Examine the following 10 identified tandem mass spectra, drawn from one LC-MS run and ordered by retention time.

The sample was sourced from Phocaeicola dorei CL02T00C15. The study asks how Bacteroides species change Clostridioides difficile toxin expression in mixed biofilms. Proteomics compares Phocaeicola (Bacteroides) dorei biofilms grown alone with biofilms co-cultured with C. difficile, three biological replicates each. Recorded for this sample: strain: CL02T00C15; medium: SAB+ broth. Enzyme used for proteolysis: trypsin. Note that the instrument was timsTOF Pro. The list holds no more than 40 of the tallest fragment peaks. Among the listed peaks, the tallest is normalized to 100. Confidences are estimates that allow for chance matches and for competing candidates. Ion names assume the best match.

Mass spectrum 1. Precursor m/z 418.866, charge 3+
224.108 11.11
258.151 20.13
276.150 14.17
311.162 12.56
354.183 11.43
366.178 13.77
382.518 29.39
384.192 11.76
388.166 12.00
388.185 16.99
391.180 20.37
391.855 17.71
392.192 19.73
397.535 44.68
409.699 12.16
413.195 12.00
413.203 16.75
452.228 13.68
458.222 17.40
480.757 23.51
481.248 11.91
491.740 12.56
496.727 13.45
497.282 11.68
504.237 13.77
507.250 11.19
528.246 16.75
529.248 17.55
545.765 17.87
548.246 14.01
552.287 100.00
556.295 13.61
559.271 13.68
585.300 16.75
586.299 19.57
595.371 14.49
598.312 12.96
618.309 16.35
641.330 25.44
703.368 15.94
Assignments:
mz,ion
641.330,y5
480.757,y8-H2O++
391.180,y3
545.765,y9-NH3++
528.246,y4
276.150,y2
413.195,precursor-NH3+++
481.248,y8-NH3++
Peptide: M[Oxidation]EHTVIHDEK - good, 90%
PTMs: oxidation on M1
Calculated monoisotopic mass: 1253.5710 Da
Bond coverage: 4 of 9
Measured neutral mass: 1253.576 Da
Residues whose order the peaks leave open: M1-V5, E9-K10

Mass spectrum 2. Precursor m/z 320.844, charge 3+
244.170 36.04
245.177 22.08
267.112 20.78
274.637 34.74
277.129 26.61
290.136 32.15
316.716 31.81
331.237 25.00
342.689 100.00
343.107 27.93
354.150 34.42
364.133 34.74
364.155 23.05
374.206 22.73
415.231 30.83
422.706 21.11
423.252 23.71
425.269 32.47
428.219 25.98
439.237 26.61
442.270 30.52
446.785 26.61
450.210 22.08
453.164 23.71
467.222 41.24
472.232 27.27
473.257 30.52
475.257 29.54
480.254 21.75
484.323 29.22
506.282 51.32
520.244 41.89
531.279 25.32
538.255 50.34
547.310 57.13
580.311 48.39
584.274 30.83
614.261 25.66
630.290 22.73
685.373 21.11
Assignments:
mz,ion
342.689,y6++
547.310,y5
442.270,y4-H2O
331.237,y3
630.290,b5
Peptide: YIHSEIAK - good, 90%
PTMs: none
Calculated monoisotopic mass: 959.5076 Da
Bond coverage: 3 of 7
Measured neutral mass: 959.510 Da
Residues whose order the peaks leave open: Y1-I2, S4-E5, I6-K8

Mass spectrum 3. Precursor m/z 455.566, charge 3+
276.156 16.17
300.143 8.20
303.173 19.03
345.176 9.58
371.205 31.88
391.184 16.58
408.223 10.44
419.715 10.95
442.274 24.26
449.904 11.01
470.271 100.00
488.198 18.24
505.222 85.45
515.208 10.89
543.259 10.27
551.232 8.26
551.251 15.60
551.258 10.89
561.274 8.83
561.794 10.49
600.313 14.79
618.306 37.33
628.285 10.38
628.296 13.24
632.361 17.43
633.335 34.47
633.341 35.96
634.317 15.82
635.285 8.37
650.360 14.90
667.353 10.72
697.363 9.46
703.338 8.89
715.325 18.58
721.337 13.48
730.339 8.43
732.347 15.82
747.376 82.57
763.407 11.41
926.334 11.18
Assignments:
mz,ion
470.271,b4
505.222,y4
747.376,b6
618.306,y5
633.335,b5
371.205,b3
442.274,a4
715.325,y6-NH3
488.198,y4-NH3
391.184,y3
276.156,y2
732.347,y6
730.339,b6-NH3
Peptide: VRDVYNINDEK - firm, 99%
PTMs: none
Calculated monoisotopic mass: 1363.6732 Da
Bond coverage: 7 of 10
Protein: Phosphoribosylaminoimidazole-succinocarboxamide synthase (purC, A0A5C6LIW6)
Measured neutral mass: 1363.676 Da
Residues whose order the peaks leave open: V1-D3, E10-K11

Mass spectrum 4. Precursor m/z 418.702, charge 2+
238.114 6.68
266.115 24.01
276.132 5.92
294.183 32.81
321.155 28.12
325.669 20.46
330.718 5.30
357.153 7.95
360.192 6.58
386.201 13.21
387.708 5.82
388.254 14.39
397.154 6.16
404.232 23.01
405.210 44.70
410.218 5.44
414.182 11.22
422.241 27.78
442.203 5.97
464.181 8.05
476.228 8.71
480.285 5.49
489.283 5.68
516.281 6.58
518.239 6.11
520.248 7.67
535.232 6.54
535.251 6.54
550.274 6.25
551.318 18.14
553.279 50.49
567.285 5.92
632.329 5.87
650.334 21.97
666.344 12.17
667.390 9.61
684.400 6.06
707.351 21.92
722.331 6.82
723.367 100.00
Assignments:
mz,ion
553.279,y4
405.210,y3-NH3
294.183,y2
422.241,y3
266.115,b3-H2O
404.232,y3-H2O
650.334,y5
707.351,y6
325.669,y5++
414.182,GPMQ internal
397.154,b4-H2O
276.132,QF internal
Peptide: EGPMQFK - firm, 99%
PTMs: none
Calculated monoisotopic mass: 835.3898 Da
Bond coverage: 5 of 6
Measured neutral mass: 835.389 Da
Residues whose order the peaks leave open: F6-K7

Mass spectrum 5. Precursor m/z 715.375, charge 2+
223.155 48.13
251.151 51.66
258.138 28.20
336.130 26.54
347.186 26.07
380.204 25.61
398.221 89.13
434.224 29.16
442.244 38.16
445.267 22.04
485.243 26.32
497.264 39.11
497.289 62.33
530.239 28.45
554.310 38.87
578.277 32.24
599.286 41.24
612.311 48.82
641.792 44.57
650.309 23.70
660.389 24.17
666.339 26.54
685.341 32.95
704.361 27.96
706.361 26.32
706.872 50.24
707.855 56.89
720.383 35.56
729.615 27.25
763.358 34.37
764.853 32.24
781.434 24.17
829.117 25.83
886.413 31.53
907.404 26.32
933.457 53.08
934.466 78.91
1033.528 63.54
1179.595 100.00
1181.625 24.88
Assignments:
mz,ion
1179.595,y11
398.221,b3
497.289,b4
933.457,y9
251.151,b2
706.872,precursor-NH3++
223.155,a2
554.310,b5
763.358,y7
434.224,y4
706.361,precursor-H2O++
347.186,y3
380.204,b3-H2O
781.434,b7
Peptide: HIFVGLNTNSAEK - firm, 99%
PTMs: none
Calculated monoisotopic mass: 1428.7361 Da
Bond coverage: 8 of 12
Protein: Dabb family protein (CE91St7_26550, A0A076J6J2)
Measured neutral mass: 1428.735 Da
Residues whose order the peaks leave open: H1-I2, T8-N9, A11-K13

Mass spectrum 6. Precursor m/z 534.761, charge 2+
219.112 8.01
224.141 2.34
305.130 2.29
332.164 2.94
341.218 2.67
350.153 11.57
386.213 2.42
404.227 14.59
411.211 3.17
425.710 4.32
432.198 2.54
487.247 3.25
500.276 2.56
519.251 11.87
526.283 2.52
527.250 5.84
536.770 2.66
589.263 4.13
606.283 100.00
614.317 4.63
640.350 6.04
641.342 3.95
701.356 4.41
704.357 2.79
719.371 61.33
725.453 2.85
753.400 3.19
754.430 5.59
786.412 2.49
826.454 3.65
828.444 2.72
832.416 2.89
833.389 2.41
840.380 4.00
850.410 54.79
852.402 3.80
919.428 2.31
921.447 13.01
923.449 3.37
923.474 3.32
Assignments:
mz,ion
606.283,y5
719.371,y6
850.410,y7
404.227,y3
921.447,y8
519.251,y4
350.153,b3
219.112,b2
701.356,y6-H2O
425.710,y7++
589.263,y5-NH3
332.164,MIS internal
386.213,y3-H2O
833.389,y7-NH3
Peptide: FAMISDTQR - firm, 99%
PTMs: none
Calculated monoisotopic mass: 1067.5070 Da
Bond coverage: 6 of 8
Measured neutral mass: 1067.507 Da
Residues whose order the peaks leave open: T7-R9

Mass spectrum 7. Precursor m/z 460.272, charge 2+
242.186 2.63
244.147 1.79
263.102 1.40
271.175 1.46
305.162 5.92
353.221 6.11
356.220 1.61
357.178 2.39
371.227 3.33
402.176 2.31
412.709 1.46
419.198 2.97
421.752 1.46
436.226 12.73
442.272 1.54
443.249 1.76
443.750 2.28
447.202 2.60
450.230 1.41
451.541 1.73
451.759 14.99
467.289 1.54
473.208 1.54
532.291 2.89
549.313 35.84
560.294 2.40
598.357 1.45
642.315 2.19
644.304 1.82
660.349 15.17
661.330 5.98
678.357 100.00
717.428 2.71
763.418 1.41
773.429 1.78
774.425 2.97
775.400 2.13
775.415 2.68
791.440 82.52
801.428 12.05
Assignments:
mz,ion
678.357,y5
791.440,y6
549.313,y4
660.349,y5-H2O
451.759,precursor-NH3++
436.226,y3
353.221,b3-H2O
661.330,y5-NH3
305.162,y2-NH3
371.227,b3
419.198,y3-NH3
532.291,y4-NH3
242.186,b2
357.178,EIN internal
773.429,y6-H2O
356.220,LEI internal
467.289,b4-NH3
598.357,b5
Peptide: KLEINFR - firm, 99%
PTMs: none
Calculated monoisotopic mass: 918.5287 Da
Bond coverage: 5 of 6
Protein: Small ribosomal subunit protein bS6 (rpsF, A0A5C6KUV7)
Measured neutral mass: 918.529 Da
Residues whose order the peaks leave open: F6-R7

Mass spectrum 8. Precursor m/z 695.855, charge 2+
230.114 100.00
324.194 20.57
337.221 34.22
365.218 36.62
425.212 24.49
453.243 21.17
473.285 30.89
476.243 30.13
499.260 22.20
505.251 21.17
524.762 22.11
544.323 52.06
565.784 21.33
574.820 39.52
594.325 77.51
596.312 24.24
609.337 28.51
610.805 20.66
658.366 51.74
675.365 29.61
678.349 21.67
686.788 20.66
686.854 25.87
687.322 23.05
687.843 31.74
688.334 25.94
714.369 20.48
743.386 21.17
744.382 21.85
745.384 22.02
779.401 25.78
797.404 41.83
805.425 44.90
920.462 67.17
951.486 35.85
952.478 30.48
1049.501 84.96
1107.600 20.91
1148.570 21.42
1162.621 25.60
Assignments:
mz,ion
1049.501,y9
920.462,y8
544.323,y5
658.366,y6
473.285,y4
686.854,precursor-H2O++
1148.570,y10
565.784,y10-H2O++
324.194,b3-H2O
Peptide: ELVEDFNAALNR - firm, 99%
PTMs: none
Calculated monoisotopic mass: 1389.6888 Da
Bond coverage: 6 of 11
Measured neutral mass: 1389.695 Da
Residues whose order the peaks leave open: E1-L2, D5-F6, A9-R12

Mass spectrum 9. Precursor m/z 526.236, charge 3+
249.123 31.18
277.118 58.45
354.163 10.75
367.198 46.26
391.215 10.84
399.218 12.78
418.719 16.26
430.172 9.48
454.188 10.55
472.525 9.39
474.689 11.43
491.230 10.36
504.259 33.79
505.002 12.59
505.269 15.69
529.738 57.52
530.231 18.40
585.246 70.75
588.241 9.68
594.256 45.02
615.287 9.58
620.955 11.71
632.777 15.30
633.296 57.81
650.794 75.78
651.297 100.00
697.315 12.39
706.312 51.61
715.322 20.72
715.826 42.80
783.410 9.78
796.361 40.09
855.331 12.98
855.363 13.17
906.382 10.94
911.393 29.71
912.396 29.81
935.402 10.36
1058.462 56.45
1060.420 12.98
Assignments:
mz,ion
651.297,y10++ iso1
650.794,y10++
585.246,y9-H2O++
277.118,b2
633.296,y5
529.738,y8++
1058.462,y8
706.312,y11-H2O++
367.198,y3
594.256,y9++
796.361,y6
504.259,y4
249.123,a2
912.396,y7 iso1
911.393,y7
715.322,y11++
615.287,y5-H2O
430.172,YEH internal
Peptide: FELEFDYEHYGK - firm, 99%
PTMs: none
Calculated monoisotopic mass: 1575.6882 Da
Bond coverage: 9 of 11
Measured neutral mass: 1575.686 Da
Residues whose order the peaks leave open: Y10-K12

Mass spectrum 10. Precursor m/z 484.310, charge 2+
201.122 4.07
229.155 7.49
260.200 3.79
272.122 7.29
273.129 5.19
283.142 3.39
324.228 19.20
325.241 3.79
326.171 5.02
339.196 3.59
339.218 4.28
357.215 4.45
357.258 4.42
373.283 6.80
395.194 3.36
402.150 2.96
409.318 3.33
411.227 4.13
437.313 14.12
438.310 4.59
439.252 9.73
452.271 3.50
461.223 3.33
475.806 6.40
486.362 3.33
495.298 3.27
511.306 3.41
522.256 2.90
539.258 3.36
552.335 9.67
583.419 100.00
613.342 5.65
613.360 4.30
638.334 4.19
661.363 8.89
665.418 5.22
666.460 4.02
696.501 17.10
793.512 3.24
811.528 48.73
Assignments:
mz,ion
583.419,y5
811.528,y7
324.228,IPI internal
696.501,y6
437.313,IPIL internal
439.252,DIPI internal
272.122,b3
373.283,y3
475.806,precursor-NH3++
326.171,DIP internal
260.200,y2
486.362,y4
793.512,y7-H2O
Peptide: GVDIPILIK - firm, 99%
PTMs: none
Calculated monoisotopic mass: 966.6114 Da
Bond coverage: 6 of 8
Measured neutral mass: 966.605 Da
Residues whose order the peaks leave open: G1-V2, I8-K9